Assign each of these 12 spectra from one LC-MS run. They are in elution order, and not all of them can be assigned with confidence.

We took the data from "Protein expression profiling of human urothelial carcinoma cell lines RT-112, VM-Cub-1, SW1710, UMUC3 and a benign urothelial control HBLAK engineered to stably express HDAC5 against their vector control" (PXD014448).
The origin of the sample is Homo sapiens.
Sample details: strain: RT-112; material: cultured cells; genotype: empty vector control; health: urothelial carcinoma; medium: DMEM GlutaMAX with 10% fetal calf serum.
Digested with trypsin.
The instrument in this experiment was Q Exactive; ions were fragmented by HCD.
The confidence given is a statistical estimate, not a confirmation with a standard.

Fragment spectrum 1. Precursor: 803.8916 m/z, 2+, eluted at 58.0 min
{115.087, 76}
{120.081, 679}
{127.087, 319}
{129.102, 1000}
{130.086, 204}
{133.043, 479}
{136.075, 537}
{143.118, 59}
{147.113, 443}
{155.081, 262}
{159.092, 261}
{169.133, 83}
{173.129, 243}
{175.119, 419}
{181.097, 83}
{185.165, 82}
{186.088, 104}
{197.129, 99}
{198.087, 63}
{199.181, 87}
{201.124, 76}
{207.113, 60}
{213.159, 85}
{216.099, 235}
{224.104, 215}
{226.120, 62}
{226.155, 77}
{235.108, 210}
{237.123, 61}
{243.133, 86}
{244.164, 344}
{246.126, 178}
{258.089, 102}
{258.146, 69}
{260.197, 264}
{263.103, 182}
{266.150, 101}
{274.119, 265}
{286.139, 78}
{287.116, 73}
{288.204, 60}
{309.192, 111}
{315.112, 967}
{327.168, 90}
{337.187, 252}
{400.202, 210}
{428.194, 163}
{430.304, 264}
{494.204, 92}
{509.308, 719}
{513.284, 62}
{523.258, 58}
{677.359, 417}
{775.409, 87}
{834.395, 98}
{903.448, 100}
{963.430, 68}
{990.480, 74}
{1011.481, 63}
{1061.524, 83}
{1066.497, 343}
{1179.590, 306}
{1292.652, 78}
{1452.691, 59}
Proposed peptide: GPC[Carbamidomethyl]IIYNEDN[Deamidated]GIIK
Confidence: fairly high, 85%
Runners-up: GPC[Carbamidomethyl]IIYN[Deamidated]EDNGIIK (very low, 15%)
The peaks do not settle the modification site.
Elemental formula: C70H111N17O24S; Calculated mass: 1605.7709 Da; Bond coverage: 8 of 13; Protein match: Large ribosomal subunit protein uL4 (RPL4, P36578); Order taken from the database: G1-P2, N7-N10, G11-I12
Annotation (first sequence): 127.09 is a2 | 129.10 is y1-H2O | 130.09 is y1-NH3 | 133.04 is imm(C(cam)) | 136.08 is imm(Y) | 147.11 is y1 | 155.08 is b2 | 260.20 is y2 | 286.14 is int(N[Deamidated]GI) | 287.12 is a3 | 315.11 is b3 | 400.20 is a4 | 428.19 is b4 | 430.30 is y4 | 903.45 is y8 | 1066.50 is y9 | 1179.59 is y10 | 1292.65 is y11 | 1452.69 is y12

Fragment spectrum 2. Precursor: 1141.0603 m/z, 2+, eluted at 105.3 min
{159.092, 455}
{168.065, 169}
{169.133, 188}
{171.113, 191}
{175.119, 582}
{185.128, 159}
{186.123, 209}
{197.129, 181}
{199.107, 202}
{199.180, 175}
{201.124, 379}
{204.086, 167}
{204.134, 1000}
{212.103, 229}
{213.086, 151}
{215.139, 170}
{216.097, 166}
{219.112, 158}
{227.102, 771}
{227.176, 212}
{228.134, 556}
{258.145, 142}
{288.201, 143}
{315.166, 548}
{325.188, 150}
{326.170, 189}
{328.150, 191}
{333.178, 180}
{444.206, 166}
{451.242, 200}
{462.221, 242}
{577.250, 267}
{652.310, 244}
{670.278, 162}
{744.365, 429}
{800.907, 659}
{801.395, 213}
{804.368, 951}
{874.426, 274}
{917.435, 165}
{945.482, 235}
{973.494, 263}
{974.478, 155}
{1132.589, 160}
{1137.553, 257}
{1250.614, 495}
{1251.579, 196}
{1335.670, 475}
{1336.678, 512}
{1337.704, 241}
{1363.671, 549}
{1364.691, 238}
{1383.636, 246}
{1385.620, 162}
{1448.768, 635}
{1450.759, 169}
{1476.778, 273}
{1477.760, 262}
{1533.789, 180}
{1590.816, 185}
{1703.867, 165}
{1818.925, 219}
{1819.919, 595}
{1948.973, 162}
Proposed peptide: RFFPYYVYNIIGGLDEEGK selected as M+1
Confidence: medium, 80%
Runners-up: none
Annotation: 186.12 is y2-H2O | 204.13 is y2 | 228.13 is int(IGG) | 315.17 is y3-H2O | 333.18 is y3 | 444.21 is y4-H2O | 451.24 is b3 | 462.22 is y4 | 577.25 is y5 | 804.37 is y8 | 874.43 is b6 | 973.49 is b7 | 974.48 is b16^2 | 1250.61 is b9 | 1363.67 is b10 | 1448.77 is a11 | 1476.78 is b11 | 1533.79 is b12 | 1590.82 is b13 | 1703.87 is b14 | 1818.93 is b15 | 1819.92 is b15 isotope

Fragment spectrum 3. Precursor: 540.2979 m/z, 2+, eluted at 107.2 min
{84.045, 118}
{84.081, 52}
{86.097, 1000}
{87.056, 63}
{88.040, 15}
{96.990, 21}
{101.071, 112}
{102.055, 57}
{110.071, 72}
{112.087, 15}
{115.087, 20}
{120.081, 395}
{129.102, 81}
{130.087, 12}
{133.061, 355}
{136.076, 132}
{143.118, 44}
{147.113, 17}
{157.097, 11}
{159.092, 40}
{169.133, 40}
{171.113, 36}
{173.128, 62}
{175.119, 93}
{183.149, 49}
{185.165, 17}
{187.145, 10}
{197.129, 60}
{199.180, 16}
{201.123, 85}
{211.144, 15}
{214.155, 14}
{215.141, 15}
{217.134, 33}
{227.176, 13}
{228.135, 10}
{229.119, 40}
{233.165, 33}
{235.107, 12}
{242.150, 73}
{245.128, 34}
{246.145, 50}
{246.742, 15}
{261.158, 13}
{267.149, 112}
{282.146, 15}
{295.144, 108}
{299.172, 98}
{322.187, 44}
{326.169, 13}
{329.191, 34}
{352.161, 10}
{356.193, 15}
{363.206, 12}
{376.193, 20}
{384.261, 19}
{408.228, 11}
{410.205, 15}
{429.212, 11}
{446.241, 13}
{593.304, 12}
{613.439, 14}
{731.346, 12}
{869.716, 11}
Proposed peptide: QVAGHTRGPR selected as M+1
Confidence: very low, 35%
Runners-up: none
Annotation: 84.05 is imm(Q-NH3) | 101.07 is a1 | 110.07 is imm(H) | 112.09 is imm(R-NH3) | 175.12 is y1 | 228.14 is b2 | 282.15 is b3-NH3 | 299.17 is b3 | 329.19 is y3 | 356.19 is b4

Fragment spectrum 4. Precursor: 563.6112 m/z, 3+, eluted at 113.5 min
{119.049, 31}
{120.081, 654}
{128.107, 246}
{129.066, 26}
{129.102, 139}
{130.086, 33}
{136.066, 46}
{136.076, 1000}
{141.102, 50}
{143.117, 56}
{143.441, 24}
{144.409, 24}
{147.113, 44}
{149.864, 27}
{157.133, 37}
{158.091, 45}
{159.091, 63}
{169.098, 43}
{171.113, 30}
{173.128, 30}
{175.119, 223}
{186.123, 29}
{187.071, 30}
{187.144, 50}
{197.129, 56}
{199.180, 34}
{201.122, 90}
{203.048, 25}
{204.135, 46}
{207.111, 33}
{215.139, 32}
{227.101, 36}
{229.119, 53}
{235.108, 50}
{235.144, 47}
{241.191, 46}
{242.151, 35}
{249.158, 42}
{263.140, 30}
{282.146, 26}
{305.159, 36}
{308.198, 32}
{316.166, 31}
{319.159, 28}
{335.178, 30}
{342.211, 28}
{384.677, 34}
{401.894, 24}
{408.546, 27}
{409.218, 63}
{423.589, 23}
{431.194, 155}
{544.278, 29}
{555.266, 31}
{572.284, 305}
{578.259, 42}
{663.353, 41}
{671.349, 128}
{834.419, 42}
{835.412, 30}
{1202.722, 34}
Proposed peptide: FPAFDIYYVYSFR selected as M+1
Confidence: high, 99%
Runners-up: none
Elemental formula: C86H110N16O20; Calculated mass: 1686.8082 Da; Bond coverage: 7 of 12; Protein match: Plexin-A1 (PLXNA1, Q9UIW2); Order taken from the database: F1-A3, F4-D5, I6-Y7, S11-F12
Annotation: 120.08 is imm(F) | 136.08 is imm(Y) | 141.10 is int(PA-CO) | 158.09 is y1-NH3 | 169.10 is int(PA) | 175.12 is y1 | 201.12 is int(DI-CO) | 207.11 is int(SF-CO) | 229.12 is int(DI) | 235.11 is int(SF) | 235.14 is int(YV-CO) | 263.14 is int(YV) | 305.16 is y2-NH3 | 316.17 is b3 | 409.22 is y3 | 431.19 is int(PAFD) | 544.28 is int(PAFDI) | 555.27 is y4-NH3 | 572.28 is y4 | 578.26 is b5 | 671.35 is y5 | 834.42 is y6

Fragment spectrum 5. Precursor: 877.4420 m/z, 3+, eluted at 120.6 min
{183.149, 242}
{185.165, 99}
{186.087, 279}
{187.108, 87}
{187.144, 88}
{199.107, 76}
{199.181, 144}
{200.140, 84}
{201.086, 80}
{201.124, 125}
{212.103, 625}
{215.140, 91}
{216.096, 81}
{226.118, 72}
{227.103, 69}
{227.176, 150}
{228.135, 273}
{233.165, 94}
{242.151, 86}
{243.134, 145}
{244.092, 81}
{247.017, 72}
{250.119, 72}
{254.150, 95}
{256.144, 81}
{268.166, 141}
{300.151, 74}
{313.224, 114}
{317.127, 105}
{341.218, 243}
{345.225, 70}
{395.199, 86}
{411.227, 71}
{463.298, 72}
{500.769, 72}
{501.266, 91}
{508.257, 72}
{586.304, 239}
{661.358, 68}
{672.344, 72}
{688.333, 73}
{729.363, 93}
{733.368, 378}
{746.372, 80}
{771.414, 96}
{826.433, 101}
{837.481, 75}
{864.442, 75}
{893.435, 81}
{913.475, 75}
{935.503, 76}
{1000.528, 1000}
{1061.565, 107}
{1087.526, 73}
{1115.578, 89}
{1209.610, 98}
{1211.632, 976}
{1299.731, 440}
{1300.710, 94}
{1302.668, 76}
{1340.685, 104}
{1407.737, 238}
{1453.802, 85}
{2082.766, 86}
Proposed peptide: GQMLLEVSYGGSPVPNPGIFFTYR selected as M+1
Confidence: fairly high, 90%
Runners-up: none
Elemental formula: C122H181N29O34S; Calculated mass: 2628.3046 Da; Bond coverage: 9 of 23; Protein match: Plexin-B2 (PLXNB2, O15031); Order taken from the database: G1-Q2, L4-E6, S8-S12, P13-V14, P15-N16, P17-I19, F21-R24
Annotation: 186.09 is b2 | 268.17 is int(PGI) | 317.13 is b3 | 500.77 is y8^2 | 586.30 is y4 | 672.34 is b6 | 733.37 is y5 | 771.41 is b7 | 1000.53 is y8 | 1211.63 is y10 | 1407.74 is y12

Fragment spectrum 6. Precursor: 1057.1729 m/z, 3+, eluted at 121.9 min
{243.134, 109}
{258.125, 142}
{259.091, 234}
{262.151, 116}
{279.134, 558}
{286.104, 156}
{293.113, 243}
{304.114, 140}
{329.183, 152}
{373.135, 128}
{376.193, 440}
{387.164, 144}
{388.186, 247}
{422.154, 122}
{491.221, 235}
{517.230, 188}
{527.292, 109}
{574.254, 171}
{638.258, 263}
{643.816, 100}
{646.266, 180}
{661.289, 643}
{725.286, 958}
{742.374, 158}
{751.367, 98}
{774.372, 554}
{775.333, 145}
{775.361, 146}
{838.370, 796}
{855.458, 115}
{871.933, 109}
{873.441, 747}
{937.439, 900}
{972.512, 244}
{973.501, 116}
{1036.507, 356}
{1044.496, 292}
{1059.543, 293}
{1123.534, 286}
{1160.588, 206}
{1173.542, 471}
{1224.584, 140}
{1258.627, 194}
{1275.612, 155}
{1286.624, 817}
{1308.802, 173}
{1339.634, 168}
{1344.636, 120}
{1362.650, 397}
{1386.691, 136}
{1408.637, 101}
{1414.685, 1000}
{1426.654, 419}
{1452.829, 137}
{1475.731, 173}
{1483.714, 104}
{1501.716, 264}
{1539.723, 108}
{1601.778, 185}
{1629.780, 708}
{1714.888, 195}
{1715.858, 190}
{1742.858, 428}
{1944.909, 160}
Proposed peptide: LEKQSLTHGSSGYINSTGSTRGHASTSSYR
Confidence: very low, 30%
Runners-up: ELPEPLMTFDLYDDWM[Oxidation]RAASLKEPGAR selected as M+2 (very low, 15%)
More than one sequence is compatible with the scan.
Annotation (first sequence): 243.13 is b2 | 742.37 is b14-H2O^2 | 1944.91 is y18

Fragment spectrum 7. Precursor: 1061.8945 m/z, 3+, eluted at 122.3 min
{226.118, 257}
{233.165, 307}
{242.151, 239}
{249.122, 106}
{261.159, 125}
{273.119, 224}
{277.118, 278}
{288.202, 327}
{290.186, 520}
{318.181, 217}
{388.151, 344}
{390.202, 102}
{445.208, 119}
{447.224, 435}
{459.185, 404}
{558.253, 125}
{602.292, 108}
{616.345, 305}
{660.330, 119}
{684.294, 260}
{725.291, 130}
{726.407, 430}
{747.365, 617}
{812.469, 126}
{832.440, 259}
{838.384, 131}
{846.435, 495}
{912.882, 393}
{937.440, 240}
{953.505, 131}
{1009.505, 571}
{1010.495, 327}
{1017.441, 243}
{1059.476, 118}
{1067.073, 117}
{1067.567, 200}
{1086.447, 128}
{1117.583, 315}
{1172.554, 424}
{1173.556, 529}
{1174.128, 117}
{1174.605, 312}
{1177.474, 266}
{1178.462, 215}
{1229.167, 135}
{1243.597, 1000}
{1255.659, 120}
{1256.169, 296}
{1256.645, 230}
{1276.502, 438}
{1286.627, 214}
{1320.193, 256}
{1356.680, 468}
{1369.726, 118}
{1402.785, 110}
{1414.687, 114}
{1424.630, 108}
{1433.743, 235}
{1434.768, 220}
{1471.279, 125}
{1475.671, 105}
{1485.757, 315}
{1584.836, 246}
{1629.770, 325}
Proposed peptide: unknown

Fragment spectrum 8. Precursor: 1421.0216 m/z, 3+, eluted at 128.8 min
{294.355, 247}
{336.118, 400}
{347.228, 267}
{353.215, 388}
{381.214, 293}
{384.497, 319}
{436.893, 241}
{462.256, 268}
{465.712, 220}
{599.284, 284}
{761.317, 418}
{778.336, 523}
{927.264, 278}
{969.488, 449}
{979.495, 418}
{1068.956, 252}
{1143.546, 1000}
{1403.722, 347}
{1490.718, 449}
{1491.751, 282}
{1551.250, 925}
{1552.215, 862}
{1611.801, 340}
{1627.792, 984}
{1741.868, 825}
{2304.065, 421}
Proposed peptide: ALGYDGNSPPSVPSWLDSLGLQDYVHSFLSSGYSSIDTVK selected as M+2
Confidence: low, 55%
Runners-up: none
Annotation: 336.12 is int(GYD) | 347.23 is y3 | 381.21 is int(PPSV) | 462.26 is y4 | 599.28 is int(PSWLD) | 761.32 is b8-NH3 | 778.34 is b8 | 969.49 is y9 | 1143.55 is y11 | 1403.72 is y13 | 1490.72 is y14 | 1551.25 is y28^2 | 1627.79 is y15

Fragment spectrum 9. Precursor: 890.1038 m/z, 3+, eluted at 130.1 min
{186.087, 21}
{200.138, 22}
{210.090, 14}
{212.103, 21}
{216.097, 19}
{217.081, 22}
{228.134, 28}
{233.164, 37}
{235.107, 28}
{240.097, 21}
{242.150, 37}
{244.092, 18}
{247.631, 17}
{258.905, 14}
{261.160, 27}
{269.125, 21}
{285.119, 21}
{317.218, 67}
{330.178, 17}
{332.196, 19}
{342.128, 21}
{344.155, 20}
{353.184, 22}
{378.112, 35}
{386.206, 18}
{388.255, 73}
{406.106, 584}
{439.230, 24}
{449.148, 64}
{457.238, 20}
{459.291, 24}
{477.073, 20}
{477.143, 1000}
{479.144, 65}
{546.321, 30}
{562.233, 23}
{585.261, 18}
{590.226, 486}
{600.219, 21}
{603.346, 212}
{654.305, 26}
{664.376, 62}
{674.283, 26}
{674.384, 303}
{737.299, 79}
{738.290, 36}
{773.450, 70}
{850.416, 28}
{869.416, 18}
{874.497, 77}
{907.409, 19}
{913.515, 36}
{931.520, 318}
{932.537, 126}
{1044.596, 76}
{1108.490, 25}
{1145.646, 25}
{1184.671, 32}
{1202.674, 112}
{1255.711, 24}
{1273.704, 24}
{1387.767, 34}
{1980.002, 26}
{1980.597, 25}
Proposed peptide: C[Pyro-carbamidomethyl]DFALFLGASSENAGTLGTVAGSAAGLK
Confidence: medium, 70%
Runners-up: none
Annotation: 186.09 is int(NA) | 216.10 is int(GAS) | 217.08 is int(SE) | 228.13 is int(VAG) | 233.16 is int(LF-CO) | 242.15 is int(LGA) | 244.09 is int(EN) | 261.16 is int(LF) | 317.22 is y3 | 332.20 is int(FAL) | 344.16 is int(NAGT) | 378.11 is a3 | 388.26 is y4 | 406.11 is b3 | 449.15 is a4 | 459.29 is y5 | 477.14 is b4 | 546.32 is y6 | 562.23 is a5 | 590.23 is b5 | 603.35 is y7 | 674.38 is y8 | 737.30 is b6 | 773.45 is y9 | 874.50 is y10 | 907.41 is b8 | 913.52 is y11-H2O | 931.52 is y11 | 1044.60 is y12 | 1145.65 is y13 | 1184.67 is y14-H2O | 1202.67 is y14 | 1255.71 is y15-H2O | 1273.70 is y15 | 1387.77 is y16

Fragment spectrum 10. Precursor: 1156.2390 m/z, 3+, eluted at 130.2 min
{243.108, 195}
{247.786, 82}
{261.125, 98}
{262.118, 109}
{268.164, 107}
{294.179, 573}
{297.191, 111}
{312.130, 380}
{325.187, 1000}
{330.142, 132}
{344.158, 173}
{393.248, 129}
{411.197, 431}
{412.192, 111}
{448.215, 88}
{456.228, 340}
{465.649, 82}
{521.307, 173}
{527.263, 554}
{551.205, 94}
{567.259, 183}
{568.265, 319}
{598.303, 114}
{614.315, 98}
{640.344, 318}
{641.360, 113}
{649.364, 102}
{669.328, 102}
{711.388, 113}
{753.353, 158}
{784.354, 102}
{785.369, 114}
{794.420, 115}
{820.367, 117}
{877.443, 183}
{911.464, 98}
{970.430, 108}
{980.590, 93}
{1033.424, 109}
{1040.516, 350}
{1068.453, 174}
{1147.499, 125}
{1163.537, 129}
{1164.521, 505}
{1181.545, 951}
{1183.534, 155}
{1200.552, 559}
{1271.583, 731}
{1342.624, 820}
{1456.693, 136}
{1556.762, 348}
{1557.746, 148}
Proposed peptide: NQSVFNFC[Carbamidomethyl]AIPQVM[Oxidation]AIATLAAC[Carbamidomethyl]YNNQQVFK selected as M+3
Confidence: fairly high, 90%
Runners-up: none
Elemental formula: C153H235N41O45S3; Calculated mass: 3462.6523 Da; Bond coverage: 14 of 29; Protein match: Squalene synthase (FDFT1, P37268); Order taken from the database: N1-Q2, V4-A9, P11-A17, T18-L19, F29-K30
Annotation: 243.11 is b2 | 262.12 is int(FN) | 294.18 is y2 | 312.13 is b3-H2O | 325.19 is y5^2 | 330.14 is b3 | 393.25 is y3 | 411.20 is b4-H2O | 448.22 is int(SVFN) | 521.31 is y4 | 649.36 is y5 | 820.37 is b7-NH3 | 877.44 is y7 | 1040.52 is y8 | 1068.45 is b9 | 1163.54 is b10-H2O | 1164.52 is b10-NH3 | 1181.55 is b10 | 1183.53 is y9-NH3 | 1200.55 is y9 | 1271.58 is y10 | 1342.62 is y11 | 1556.76 is y13

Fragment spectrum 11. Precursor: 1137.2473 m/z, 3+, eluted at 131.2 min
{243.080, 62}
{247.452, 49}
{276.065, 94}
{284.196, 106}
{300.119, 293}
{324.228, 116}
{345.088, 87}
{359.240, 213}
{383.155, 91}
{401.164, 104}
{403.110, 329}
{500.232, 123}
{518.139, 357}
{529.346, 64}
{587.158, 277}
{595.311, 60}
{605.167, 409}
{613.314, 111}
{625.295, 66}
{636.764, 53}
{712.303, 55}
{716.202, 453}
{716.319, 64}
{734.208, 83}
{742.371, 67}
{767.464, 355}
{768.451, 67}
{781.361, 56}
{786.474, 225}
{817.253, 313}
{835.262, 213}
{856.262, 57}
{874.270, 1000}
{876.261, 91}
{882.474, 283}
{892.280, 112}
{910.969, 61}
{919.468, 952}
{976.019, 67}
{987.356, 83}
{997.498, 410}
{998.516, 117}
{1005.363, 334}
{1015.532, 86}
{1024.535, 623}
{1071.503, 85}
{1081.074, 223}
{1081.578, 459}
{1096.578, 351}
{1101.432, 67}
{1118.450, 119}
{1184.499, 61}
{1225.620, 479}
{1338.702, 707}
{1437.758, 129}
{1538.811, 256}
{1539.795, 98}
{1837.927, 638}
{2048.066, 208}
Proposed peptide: C[Carbamidomethyl]VC[Carbamidomethyl]DSETGLLLLPLPSDTVLEVDDHTAVALR selected as M+1
Confidence: fairly high, 90%
Runners-up: none
Elemental formula: C146H242N38O51S2; Calculated mass: 3407.6953 Da; Bond coverage: 14 of 30; Protein match: Epiplakin (EPPK1, P58107); Order taken from the database: C1-L11, P15-D17, H25-T26, A27-V28, A29-R31
Annotation: 276.07 is int(C[Carbamidomethyl]D) | 284.20 is int(GLL) | 300.12 is int(PSD) | 324.23 is int(LLP) | 359.24 is y3 | 401.16 is int(PSDT) | 500.23 is int(PSDTV) | 529.35 is y5 | 613.31 is y11^2 | 767.46 is y7 | 882.47 is y8 | 910.97 is y17-NH3^2 | 919.47 is y17^2 | 976.02 is y18^2 | 997.50 is y9 | 1015.53 is y19-H2O^2 | 1024.54 is y19^2 | 1081.07 is y20^2 | 1081.58 is y20^2 isotope | 1096.58 is y10 | 1225.62 is y11 | 1338.70 is y12 | 1437.76 is y13 | 1538.81 is y14 | 1837.93 is y17 | 2048.07 is y19

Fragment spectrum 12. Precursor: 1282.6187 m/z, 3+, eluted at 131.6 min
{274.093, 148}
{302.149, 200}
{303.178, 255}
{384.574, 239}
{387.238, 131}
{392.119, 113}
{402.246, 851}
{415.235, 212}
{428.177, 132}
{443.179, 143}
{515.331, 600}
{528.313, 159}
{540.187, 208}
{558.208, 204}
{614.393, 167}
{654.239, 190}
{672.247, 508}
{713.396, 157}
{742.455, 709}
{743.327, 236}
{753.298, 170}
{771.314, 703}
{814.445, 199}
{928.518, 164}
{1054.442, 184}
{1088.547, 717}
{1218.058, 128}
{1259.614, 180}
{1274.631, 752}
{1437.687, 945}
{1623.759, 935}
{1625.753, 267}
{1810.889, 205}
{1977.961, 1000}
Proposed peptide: NPTDEDVPWPGFILGQTPASVWYWC[Carbamidomethyl]ADQVIVQR selected as M+1
Confidence: fairly high, 85%
Runners-up: none
Elemental formula: C177H254N44O51S; Calculated mass: 3843.8355 Da; Bond coverage: 15 of 32; Protein match: Sodium/myo-inositol cotransporter (SLC5A3, P53794); Order taken from the database: N1-D4, E5-D6, P8-W9, P10-T17, P18-V21, A26-D27, Q32-R33
Annotation: 302.15 is int(PGF) | 303.18 is y2 | 402.25 is y3 | 415.24 is int(PGFI) | 428.18 is b4 | 443.18 is int(PTDE) | 515.33 is y4 | 540.19 is b5-NH3 | 614.39 is y5 | 654.24 is b6-H2O | 672.25 is b6 | 742.46 is y6 | 753.30 is b7-H2O | 771.31 is b7 | 928.52 is y8 | 1054.44 is b9 | 1088.55 is y9 | 1274.63 is y10 | 1437.69 is y11 | 1623.76 is y12 | 1977.96 is y16